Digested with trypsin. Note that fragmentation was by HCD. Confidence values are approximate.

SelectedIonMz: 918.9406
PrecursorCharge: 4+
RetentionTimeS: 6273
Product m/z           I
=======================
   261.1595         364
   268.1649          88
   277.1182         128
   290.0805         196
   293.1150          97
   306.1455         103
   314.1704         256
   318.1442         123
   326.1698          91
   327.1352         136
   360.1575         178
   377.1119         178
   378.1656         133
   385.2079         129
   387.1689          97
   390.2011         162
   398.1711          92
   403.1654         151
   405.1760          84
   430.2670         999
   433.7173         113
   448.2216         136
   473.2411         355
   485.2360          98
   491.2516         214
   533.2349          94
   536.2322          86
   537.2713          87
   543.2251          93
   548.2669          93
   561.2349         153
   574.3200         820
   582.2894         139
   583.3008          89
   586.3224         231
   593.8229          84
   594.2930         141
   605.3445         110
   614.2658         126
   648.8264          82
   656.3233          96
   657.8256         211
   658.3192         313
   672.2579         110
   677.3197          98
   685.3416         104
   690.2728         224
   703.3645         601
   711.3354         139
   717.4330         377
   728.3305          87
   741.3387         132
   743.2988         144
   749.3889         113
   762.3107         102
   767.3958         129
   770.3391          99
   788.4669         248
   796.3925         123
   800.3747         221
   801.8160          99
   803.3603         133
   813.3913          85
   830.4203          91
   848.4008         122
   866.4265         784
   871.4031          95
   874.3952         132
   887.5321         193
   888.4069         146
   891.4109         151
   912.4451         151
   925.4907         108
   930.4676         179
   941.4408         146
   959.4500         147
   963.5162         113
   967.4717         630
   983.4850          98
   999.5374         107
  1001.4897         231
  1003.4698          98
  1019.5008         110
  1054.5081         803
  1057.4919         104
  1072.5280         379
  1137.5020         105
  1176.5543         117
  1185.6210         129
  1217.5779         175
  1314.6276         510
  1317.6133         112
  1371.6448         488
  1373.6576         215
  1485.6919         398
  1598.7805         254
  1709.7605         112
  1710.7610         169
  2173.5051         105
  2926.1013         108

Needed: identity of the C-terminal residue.
Lysine [K].

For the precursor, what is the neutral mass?
That works out to 3671.733 Da: (m/z − 1.00728) × 4.

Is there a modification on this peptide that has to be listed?
Yes (carbamidomethylation on C14).

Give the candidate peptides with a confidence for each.
IFETIYYAALEASC[+57.0215]ELAELNGPYSTYEGSPVSK, confident, 99%

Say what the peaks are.
- 430.2670: y4
- 574.3200: y6
- 703.3645: y7
- 866.4265: y8
- 433.7173: y8++
- 967.4717: y9
- 1054.5081: y10
- 1217.5779: y11
- 1314.6276: y12
- 657.8256: y12++
- 1371.6448: y13
- 1485.6919: y14
- 1598.7805: y15
- 261.1595: b2
- 390.2011: b3
- 491.2516: b4
- 767.3958: b6
- 930.4676: b7
- 1001.4897: b8
- 1072.5280: b9
- 1185.6210: b10
- 685.3416: y7-H2O
- 677.3197: y13-H2O++
- 1710.7610: y16-NH3
- 891.4109: y17-NH3++
- 473.2411: b4-H2O
- 586.3224: b5-H2O
- 749.3889: b6-H2O
- 912.4451: b7-H2O
- 983.4850: b8-H2O
- 277.1182: int(FE)
- 290.0805: int(C[+57.0215]E)
- 293.1150: int(YE)
- 306.1455: int(YAA)
- 314.1704: int(ALE)
- 318.1442: int(GPY)
- 327.1352: int(YY)
- 360.1575: int(FET-H2O)
- 377.1119: int(SC[+57.0215]E)
- 378.1656: int(FET)
- 385.2079: int(AALE)
- 398.1711: int(YYA)
- 403.1654: int(C[+57.0215]EL)
- 405.1760: int(GPYS)

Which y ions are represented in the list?
y4, y6, y7, y8, y9, y10, y11, y12, y13, y14 and y15.

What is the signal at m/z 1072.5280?
The annotation at m/z 1072.5280 is b9, which stands for the first 9 residues (IFETIYYAA), charge 1+.

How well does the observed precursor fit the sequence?
Computed m/z 918.9380, giving +2.8 ppm error.